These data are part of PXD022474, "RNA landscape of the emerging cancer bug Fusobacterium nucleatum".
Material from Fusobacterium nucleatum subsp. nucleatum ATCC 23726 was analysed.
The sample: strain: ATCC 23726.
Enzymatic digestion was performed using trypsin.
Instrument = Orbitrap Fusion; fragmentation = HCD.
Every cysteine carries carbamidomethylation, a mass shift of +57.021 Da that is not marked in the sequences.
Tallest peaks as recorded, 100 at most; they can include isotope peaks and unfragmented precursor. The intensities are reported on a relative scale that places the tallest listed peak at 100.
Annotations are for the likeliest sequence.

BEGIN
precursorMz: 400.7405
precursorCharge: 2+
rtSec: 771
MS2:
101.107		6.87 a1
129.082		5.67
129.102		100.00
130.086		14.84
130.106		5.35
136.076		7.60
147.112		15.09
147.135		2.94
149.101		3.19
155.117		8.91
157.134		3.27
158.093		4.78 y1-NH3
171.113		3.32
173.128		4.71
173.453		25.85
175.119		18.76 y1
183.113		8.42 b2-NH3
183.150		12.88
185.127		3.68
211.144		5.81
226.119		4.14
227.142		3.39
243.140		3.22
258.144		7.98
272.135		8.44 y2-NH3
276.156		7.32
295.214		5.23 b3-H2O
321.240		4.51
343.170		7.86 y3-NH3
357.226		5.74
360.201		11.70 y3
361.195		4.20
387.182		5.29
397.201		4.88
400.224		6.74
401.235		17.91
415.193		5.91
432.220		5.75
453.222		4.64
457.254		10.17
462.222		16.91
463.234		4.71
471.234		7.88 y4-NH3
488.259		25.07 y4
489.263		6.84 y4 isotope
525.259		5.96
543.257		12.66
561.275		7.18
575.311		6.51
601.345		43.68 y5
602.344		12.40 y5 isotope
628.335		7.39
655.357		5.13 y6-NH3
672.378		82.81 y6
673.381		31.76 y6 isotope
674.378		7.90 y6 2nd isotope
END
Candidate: KALQANR
Match confidence: 99%
Not ruled out: -
PTMs: none; Theoretical neutral mass: 799.4664 Da; Bond coverage: 5 of 6; From protein: Phosphate acetyltransferase (pta, D5RD20); Residues: 10-16; Neutral mass: 799.466 Da